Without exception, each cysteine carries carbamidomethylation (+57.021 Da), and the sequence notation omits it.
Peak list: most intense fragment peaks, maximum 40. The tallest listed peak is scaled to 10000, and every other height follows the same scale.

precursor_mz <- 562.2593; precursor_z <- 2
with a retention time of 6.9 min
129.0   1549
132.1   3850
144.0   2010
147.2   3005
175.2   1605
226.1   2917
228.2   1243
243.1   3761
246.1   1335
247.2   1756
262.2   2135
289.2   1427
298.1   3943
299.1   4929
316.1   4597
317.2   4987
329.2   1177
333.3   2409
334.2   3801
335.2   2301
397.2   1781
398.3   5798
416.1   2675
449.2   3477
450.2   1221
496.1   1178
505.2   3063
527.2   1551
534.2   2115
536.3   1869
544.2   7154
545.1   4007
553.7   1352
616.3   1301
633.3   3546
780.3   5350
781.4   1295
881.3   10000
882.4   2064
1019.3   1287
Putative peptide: NQTFQNESR
Match confidence: high, 99%
Close rivals: -
Modifications: none | Share of listed intensity explained: 40% | Species: Homo sapiens | Precursor neutral mass: 1122.504 Da | Residues the ladder does not order: N1-Q2, N6-E7
Identified fragments: 175.2 y1, 262.2 y2, 505.2 y4, 633.3 y5, 317.2 y5^2, 780.3 y6, 881.3 y7, 243.1 b2, 616.3 y5-17, 226.1 b2-17, 316.1 a3, 781.4 y6+i, 882.4 y7+i

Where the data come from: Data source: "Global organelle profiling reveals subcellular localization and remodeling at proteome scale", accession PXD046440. Species listed for the study: Homo sapiens and Human coronavirus OC43. The sample: strain: HEK293; material: cells. Peptides were generated by digestion with trypsin. The instrument in this experiment was Orbitrap Fusion Lumos; ions were fragmented by HCD. Low-resolution MS/MS; allow 0.5 m/z on fragment masses.